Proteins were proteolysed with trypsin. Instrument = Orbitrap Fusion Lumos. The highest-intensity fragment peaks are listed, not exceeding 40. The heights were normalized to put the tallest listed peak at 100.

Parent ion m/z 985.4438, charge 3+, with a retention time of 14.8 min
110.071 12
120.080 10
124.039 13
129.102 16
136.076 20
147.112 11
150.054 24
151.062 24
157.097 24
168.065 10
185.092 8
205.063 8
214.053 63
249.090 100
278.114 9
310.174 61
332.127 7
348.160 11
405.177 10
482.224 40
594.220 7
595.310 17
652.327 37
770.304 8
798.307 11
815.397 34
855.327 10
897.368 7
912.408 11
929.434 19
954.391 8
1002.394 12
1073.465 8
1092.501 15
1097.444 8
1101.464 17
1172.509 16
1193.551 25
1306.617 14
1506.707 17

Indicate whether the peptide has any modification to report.
Affirmative: oxidation on M2.

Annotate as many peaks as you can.
* 249.090 = b2
* 310.174 = y2
* 482.224 = y4
* 652.327 = y6
* 815.397 = y7
* 1193.551 = y10
* 157.097 = int. VG
* 136.076 = imm. Y
* 929.434 = y8
* 595.310 = y5
* 1506.707 = y13
* 129.102 = y1-H2O
* 1092.501 = y9
* 1306.617 = y11
* 110.071 = imm. H
* 147.112 = y1
* 912.408 = y8-NH3
* 348.160 = b3
* 405.177 = b4
* 120.080 = imm. F
* 278.114 = int. YN
* 185.092 = b2-CH4SO

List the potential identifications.
TM[Oxidation]VGFGPEDDHFVAELTYNYGIGDYK - very strong, 99%

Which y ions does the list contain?
y1, y2, y4, y5, y6, y7, y8, y9, y10, y11 and y13.

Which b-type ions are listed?
b2, b3 and b4.

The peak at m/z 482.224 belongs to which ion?
Identity of m/z 482.224: y4 - the last 4 residues (GDYK), charge 1+.

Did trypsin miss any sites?
It has none.